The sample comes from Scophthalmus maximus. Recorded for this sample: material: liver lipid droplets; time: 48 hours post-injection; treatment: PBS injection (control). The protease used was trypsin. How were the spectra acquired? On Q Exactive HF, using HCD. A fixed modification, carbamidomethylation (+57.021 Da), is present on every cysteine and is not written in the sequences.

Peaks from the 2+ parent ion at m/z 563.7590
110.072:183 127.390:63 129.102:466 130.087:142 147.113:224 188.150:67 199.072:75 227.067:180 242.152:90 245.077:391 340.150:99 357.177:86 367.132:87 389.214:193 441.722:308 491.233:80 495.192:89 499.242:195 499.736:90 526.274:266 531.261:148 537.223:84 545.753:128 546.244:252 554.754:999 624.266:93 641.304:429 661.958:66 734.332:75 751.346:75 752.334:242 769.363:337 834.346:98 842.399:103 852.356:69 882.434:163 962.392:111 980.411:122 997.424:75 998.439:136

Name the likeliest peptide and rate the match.
EDLQDHNQK [high]

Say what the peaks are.
147.11 y1 | 389.21 y3 | 526.27 y4 | 641.30 y5 | 769.36 y6 | 882.43 y7 | 441.72 y7++ | 499.24 y8++ | 245.08 b2 | 852.36 b7 | 980.41 b8 | 129.10 y1-H2O | 130.09 y1-NH3 | 624.27 y5-NH3 | 751.35 y6-H2O | 752.33 y6-NH3 | 227.07 b2-H2O | 340.15 b3-H2O | 834.35 b7-H2O | 962.39 b8-H2O | 554.75 precursor-H2O++ | 242.15 int. LQ | 357.18 int. DLQ | 495.19 int. QDHN | 110.07 H immonium

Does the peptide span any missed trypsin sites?
Count: 0.

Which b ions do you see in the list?
b2, b7 and b8.

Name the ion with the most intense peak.
The signal at m/z 554.754 corresponds to precursor-H2O++, namely the whole peptide after loss of water.

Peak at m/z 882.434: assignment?
Ion y7 is the peak at m/z 882.434: the last 7 residues (LQDHNQK), charge 1+.